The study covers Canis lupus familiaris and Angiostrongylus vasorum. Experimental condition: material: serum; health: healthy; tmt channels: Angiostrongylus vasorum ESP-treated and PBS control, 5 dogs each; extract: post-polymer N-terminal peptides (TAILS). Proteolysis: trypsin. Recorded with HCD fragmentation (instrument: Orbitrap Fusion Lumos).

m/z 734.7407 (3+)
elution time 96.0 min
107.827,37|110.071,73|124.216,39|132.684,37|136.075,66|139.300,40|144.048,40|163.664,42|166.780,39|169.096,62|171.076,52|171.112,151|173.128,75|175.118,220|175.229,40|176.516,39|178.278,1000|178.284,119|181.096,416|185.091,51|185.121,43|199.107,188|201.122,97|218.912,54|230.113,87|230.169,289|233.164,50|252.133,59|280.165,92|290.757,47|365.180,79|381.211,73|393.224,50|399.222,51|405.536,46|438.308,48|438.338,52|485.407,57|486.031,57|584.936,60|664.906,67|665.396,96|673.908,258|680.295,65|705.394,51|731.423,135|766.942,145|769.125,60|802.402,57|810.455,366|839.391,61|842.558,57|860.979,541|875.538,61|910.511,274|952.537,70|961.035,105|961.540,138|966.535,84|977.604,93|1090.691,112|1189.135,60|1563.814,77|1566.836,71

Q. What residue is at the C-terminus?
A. Arginine (R).

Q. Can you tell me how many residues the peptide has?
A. The peptide has 18 residues.

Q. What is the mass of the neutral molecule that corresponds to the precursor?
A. The value is 2201.200 Da, the product of (m/z − 1.00728) and 3.

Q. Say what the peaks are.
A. 860.98 y13^2; 810.46 y12^2; 230.17 whole tag; 910.51 y14^2; 673.91 y9^2; 175.12 y1; 766.94 y11^2; 961.54 y15^2 iso1; 731.42 y10^2; 1090.69 y7; 961.04 y15^2; 665.40 y9-NH3^2; 977.60 y6; 365.18 b4-H2O; 185.09 b2; 399.22 int PTVT; 393.22 y3

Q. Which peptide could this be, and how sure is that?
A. (+42.01)-AAPTVTSADQQLINK(+229.16)FAR 99%